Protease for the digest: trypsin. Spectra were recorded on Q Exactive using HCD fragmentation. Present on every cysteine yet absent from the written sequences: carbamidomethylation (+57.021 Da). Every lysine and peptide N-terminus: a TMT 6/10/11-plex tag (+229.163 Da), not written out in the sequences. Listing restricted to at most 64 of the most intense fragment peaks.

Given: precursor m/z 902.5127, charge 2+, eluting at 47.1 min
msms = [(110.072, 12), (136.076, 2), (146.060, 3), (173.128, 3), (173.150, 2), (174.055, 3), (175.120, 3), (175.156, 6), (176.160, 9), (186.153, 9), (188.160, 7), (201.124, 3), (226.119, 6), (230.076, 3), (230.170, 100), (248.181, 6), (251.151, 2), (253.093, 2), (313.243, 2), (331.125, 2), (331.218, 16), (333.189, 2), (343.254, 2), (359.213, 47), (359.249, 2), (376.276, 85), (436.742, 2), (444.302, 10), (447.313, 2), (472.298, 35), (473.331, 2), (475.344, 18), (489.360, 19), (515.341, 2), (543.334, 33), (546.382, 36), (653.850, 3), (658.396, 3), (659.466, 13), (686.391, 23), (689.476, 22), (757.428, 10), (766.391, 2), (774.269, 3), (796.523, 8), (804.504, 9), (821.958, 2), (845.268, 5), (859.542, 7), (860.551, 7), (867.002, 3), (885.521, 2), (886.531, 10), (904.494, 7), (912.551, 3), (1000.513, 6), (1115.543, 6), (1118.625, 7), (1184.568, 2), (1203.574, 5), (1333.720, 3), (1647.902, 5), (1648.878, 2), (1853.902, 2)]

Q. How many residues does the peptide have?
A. Number of residues: 12.

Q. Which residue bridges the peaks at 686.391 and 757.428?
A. A gap of 71.037 fits alanine (A), residue mass 71.037.

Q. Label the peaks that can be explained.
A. y1 +K = 376.276, y2 +L = 489.360, y4 +SI = 689.476, y5 +D = 804.504, y8 +AQD = 1118.625, b1 +E = 359.213, b2 +L = 472.298, b3 +A = 543.334, b4 +E[Methyl] = 686.391, b5 +A = 757.428, b7 +QD = 1000.513, b8 +D = 1115.543, y1-NH3 = 359.249, b9-H2O = 1184.568, a1 = 331.218, a2 = 444.302, a3 = 515.341, a4 = 658.396, int. SI-CO = 173.128, int. SI = 201.124, intact tag = 230.170

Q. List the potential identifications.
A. ELAE[Methyl]AQDDSILK (confidence 90%)

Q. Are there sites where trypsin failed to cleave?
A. Zero.